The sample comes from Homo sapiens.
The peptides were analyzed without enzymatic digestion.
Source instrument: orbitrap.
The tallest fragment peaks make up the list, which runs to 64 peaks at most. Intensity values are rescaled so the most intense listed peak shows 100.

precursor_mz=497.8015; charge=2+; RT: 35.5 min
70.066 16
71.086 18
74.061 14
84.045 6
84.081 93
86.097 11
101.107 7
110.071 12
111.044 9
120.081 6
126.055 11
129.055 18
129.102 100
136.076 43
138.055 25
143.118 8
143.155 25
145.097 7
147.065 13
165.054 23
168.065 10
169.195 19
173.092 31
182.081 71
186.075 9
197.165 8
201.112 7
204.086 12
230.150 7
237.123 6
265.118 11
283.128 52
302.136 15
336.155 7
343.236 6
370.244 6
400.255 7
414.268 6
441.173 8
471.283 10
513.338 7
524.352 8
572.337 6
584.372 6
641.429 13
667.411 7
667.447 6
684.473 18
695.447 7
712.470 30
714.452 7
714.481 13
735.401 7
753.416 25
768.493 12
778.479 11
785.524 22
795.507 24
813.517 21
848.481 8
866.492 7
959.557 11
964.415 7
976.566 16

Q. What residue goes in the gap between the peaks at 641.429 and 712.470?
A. The interval measures 71.041 and matches alanine (A), residue mass 71.037.

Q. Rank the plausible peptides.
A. KLTKAVATY
P(correct): 99%

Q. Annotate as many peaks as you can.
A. 182.081 (y1), 283.128 (y2), 753.416 (y7), 866.492 (y8), 343.236 (b3), 641.429 (b6), 712.470 (b7), 813.517 (b8), 265.118 (y2-H2O), 336.155 (y3-H2O), 735.401 (y7-H2O), 848.481 (y8-H2O), 524.352 (b5-H2O), 695.447 (b7-NH3), 795.507 (b8-H2O), 101.107 (a1), 684.473 (a7), 785.524 (a8), 370.244 (KAVA internal), 400.255 (TKAV internal), 414.268 (LTKA internal), 74.061 (Imm-T), 84.081 (Imm-K-NH3), 86.097 (Imm-L/I), 136.076 (Imm-Y)

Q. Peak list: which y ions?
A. y1, y2, y7 and y8.